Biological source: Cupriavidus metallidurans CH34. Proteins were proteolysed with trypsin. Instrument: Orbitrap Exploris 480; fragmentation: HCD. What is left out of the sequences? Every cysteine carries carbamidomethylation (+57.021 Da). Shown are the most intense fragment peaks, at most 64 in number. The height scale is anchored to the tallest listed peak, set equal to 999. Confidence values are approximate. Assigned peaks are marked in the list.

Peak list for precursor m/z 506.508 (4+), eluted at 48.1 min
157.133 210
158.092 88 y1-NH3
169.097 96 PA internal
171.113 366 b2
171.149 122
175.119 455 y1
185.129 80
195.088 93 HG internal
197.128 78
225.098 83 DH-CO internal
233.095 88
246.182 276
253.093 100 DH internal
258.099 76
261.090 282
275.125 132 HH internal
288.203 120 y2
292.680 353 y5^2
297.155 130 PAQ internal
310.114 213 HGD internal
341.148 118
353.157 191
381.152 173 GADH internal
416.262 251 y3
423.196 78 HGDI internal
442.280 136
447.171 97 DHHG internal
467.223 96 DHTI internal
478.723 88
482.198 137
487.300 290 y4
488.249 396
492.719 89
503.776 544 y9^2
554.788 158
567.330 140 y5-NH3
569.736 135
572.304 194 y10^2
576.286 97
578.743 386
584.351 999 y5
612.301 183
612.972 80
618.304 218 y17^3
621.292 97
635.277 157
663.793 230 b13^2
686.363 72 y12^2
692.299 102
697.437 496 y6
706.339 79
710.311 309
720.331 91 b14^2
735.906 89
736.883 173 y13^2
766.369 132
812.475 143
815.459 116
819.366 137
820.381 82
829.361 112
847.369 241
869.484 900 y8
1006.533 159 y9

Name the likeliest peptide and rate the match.
GLGADHTIDHHGDIPAQLR
How sure: secure
Not ruled out: none

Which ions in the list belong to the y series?
y1, y2, y3, y4, y5, y6, y8, y9, y10, y12, y13 and y17.

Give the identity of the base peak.
The signal at m/z 584.351 corresponds to y5, namely the last 5 residues (PAQLR), charge 1+.

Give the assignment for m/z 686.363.
The peak at m/z 686.363 is y12^2: the last 12 residues (IDHHGDIPAQLR), charge 2+.